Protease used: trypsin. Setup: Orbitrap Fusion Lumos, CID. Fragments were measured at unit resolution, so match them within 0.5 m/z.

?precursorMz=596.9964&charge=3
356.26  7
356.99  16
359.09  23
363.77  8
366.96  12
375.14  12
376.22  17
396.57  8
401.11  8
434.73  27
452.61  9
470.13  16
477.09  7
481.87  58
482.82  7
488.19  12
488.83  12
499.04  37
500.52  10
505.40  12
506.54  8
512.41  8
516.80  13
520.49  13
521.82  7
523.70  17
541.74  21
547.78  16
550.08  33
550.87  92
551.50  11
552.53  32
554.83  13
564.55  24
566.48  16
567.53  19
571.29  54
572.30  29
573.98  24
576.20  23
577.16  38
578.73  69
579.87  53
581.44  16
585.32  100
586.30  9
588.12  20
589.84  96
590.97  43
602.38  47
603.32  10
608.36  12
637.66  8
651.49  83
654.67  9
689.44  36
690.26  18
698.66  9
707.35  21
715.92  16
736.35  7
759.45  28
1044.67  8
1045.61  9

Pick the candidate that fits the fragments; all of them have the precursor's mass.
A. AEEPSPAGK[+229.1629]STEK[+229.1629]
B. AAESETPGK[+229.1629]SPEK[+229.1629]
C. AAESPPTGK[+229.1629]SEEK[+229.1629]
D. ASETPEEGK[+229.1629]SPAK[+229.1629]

B: AAESETPGK[+229.1629]SPEK[+229.1629].

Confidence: 99%
Ions assigned: 359.09 is b4; 376.22 is y1; 401.11 is y7³⁺; 470.13 is b5-H2O; 488.19 is b5; 505.40 is y2; 550.87 is b9²⁺; 552.53 is y6²⁺; 585.32 is b10-H2O²⁺ or y3-NH3; 602.38 is y3; 603.32 is y3 isotope; 651.49 is y8²⁺; 689.44 is y4; 690.26 is y4 isotope; 715.92 is y9²⁺; 759.45 is y10²⁺